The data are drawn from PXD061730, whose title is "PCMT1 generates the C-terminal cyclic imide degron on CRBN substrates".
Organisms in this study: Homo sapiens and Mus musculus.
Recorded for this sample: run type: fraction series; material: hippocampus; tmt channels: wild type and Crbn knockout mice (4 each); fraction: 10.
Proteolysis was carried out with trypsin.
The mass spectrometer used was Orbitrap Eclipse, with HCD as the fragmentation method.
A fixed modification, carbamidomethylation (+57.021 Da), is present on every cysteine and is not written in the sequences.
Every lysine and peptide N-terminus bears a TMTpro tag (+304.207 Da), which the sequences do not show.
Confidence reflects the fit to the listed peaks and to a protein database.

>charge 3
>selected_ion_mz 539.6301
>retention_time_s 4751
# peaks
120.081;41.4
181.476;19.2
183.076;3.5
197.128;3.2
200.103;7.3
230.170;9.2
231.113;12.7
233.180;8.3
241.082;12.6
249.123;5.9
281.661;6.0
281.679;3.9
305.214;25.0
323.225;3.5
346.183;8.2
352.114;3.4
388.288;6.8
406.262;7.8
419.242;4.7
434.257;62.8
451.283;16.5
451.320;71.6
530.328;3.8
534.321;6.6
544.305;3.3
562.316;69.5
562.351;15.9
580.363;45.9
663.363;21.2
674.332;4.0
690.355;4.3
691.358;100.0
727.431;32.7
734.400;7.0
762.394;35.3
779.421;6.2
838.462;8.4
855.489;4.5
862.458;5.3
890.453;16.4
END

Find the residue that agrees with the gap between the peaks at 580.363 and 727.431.
A difference of 147.068 is observed; it matches phenylalanine (F), residue mass 147.068.

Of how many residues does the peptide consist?
It contains 8 residues.

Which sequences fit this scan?
EQEAQFEK
Confidence in the match: 99%

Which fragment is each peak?
immonium F (120.08), int(AQ) (200.10), y_2-H2O 2+ (281.68), whole tag (305.21), a_1 (406.26), y_4-H2O 2+ (419.24), b_1 (434.26), y_1 (451.32), a_2 (534.32), b_2-H2O (544.31), b_2 (562.32), y_2-H2O (562.35), y_2 (580.36), a_3 (663.36), b_3-NH3 (674.33), b_3 (691.36), y_3 (727.43), a_4 (734.40), b_4 (762.39), y_4-NH3 (838.46), y_4 (855.49), a_5 (862.46), b_5 (890.45)

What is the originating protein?
Catenin delta-1 (CTNND1, O60716, Homo sapiens), residues 18 to 25 (other genes whose proteins hold it: 2).